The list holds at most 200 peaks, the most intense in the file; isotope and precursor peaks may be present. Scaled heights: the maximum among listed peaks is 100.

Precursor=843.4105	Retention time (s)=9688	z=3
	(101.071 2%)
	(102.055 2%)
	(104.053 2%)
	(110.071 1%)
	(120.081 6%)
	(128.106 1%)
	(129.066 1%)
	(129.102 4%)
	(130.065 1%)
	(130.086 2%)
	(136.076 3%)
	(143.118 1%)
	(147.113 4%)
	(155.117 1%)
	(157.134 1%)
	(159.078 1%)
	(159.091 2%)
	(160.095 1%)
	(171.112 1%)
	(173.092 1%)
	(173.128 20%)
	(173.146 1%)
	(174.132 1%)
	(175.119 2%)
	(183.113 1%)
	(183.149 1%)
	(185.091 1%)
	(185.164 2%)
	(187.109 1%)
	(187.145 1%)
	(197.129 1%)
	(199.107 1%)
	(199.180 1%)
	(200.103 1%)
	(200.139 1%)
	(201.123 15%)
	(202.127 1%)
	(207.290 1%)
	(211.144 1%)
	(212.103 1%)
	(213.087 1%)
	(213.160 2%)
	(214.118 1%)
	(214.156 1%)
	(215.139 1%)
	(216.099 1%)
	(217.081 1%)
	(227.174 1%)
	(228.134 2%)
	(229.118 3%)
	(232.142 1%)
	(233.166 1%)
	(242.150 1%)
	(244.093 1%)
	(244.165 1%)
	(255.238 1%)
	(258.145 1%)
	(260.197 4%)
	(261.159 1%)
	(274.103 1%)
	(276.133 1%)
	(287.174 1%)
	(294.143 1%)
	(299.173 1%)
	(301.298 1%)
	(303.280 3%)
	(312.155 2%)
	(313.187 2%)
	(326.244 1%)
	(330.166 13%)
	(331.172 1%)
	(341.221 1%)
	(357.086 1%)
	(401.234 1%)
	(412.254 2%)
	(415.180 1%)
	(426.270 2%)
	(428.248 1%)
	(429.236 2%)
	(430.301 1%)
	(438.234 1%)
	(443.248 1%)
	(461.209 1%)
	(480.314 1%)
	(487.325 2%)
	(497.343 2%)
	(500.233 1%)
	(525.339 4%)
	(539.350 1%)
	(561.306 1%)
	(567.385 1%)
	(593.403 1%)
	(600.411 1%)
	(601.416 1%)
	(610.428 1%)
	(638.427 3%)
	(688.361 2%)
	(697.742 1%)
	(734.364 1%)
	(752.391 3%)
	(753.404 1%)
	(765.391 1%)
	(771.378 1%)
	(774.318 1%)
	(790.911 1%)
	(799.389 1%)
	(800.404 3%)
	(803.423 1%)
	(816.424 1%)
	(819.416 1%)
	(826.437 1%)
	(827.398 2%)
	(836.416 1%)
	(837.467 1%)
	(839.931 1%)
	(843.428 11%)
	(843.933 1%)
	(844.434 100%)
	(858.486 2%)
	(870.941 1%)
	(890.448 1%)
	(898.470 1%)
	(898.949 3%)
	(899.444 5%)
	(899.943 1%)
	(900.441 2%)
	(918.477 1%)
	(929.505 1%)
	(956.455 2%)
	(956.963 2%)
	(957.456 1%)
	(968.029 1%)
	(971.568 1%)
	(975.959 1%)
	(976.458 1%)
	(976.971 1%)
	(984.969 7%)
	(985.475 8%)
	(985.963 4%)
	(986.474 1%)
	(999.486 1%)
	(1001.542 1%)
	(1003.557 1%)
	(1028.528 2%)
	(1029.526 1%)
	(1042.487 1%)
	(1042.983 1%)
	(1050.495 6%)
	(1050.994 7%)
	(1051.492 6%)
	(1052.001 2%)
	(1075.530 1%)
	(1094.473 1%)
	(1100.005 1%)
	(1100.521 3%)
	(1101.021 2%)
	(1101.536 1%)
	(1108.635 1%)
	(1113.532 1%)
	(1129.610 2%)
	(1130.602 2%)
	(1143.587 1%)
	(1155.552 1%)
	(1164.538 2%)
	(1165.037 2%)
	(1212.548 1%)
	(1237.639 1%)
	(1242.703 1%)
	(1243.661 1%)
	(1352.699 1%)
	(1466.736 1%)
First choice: SIEVMGDGC[Carbamidomethyl]LNDEHLEELGGILK
Match confidence: high, 90%
Modified residues: carbamidomethylation on C9; Formula: C106H174N28O39S2; Calculated monoisotopic mass: 2527.1934 Da; Intensity explained: 39%; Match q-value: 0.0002
Annotated peaks: y1+ 147.113, y2+ 260.197, y3++ 187.145, y4+ 430.301, y5+ 487.325, y5++ 244.165, y6+ 600.411, y8+ 858.486, y9+ 971.568, y10+ 1108.635, y12+ 1352.699, y13+ 1466.736, y16++ 898.949, y17++ 956.455, y18++ 984.969, y19++ 1050.495, y20++ 1100.005, y21++ 1164.538, b2+ 201.123, b3+ 330.166, b4+ 429.236, y1-H2O+ 129.102, y1-NH3+ 130.086, y16-NH3++ 890.448, y18-H2O++ 975.959, y18-NH3++ 976.458, y21-H2O++ 1155.552, b2-H2O+ 183.113, b3-H2O+ 312.155, a2+ 173.128, int LG-CO 143.118, int LG 171.112, int IL-CO 199.180, int LN-CO 200.139, int IL 227.174, int LN 228.134, int EV 229.118, int LGGI 341.221, imm. E 102.055, imm. M 104.053, imm. H 110.071, a2+ isotope 174.132, b2+ isotope 202.127, b3+ isotope 331.172, y16++ isotope 899.444, y16++ 2nd isotope 899.943, y16++ 3rd isotope 900.441, y17++ isotope 956.963, y17++ 2nd isotope 957.456, y18++ isotope 985.475, y19++ isotope 1050.994, y19++ 2nd isotope 1051.492, y19++ 3rd isotope 1052.001, y21++ isotope 1165.037

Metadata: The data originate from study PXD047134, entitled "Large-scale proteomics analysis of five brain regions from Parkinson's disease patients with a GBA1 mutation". The sample is from Homo sapiens. Sample conditions: material: brain tissue; clinical group: idiopathic Parkinson's disease. Proteins were digested with trypsin. Data were collected with HCD fragmentation on Q Exactive HF.